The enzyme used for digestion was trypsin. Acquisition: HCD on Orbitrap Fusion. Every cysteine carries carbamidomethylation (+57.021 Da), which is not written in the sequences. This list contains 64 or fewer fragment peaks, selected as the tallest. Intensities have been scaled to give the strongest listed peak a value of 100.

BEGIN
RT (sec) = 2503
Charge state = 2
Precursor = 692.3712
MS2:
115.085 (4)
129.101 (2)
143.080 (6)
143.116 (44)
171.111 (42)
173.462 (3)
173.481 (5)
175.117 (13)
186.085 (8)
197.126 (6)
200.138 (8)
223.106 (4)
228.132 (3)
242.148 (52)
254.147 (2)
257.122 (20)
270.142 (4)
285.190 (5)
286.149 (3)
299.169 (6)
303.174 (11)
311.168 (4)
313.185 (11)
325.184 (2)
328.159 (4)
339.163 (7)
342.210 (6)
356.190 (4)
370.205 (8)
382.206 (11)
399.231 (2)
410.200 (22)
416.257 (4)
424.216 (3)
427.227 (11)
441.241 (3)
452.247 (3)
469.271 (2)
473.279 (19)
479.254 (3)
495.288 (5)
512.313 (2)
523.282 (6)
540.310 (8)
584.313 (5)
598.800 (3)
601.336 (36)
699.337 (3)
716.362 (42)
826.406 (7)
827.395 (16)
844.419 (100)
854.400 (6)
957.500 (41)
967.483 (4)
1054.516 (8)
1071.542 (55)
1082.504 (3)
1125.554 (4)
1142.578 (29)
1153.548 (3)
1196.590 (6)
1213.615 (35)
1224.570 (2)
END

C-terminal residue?
It is arginine (R).

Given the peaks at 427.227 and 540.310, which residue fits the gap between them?
Gap: 113.083 | Match: leucine or isoleucine (L/I) | Residue mass: 113.084

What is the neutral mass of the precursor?
Multiplying (m/z − 1.00728) by 2 gives a neutral mass of 1382.728 Da.

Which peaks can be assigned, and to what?
115.085 = internal AA-CO; 143.080 = internal AA; 143.116 = a2; 171.111 = b2; 175.117 = y1; 186.085 = internal AN; 200.138 = internal NI-CO; 228.132 = internal NI; 242.148 = b3; 257.122 = internal AAN; 285.190 = a4; 286.149 = y2-NH3; 299.169 = internal ANI; 303.174 = y2; 313.185 = b4; 356.190 = internal NIQ; 370.205 = internal AANI; 399.231 = y3-NH3; 410.200 = b5-NH3; 416.257 = y3; 427.227 = b5; 473.279 = y4; 479.254 = y8^2; 512.313 = a6; 523.282 = b6-NH3; 540.310 = b6; 584.313 = y5-NH3; 598.800 = y11-NH3^2; 601.336 = y5; 699.337 = y6-NH3; 716.362 = y6; 826.406 = y7-H2O; 827.395 = y7-NH3; 844.419 = y7; 957.500 = y8; 1054.516 = y9-NH3; 1071.542 = y9; 1125.554 = y10-NH3; 1142.578 = y10; 1196.590 = y11-NH3; 1213.615 = y11

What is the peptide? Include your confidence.
AVAANIQDQGLQR
Match confidence: high, 99%

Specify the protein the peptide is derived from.
Vinculin (ROHU_031525, A0A498LMD3), residues 803 to 815; number of other genes with the same peptide: 1.

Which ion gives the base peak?
The ion y7 gives the peak at m/z 844.419; it corresponds to the last 7 residues (QDQGLQR), charge 1+.

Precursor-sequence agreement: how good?
Referenced to the computed m/z of 692.3706, the error is +0.9 ppm.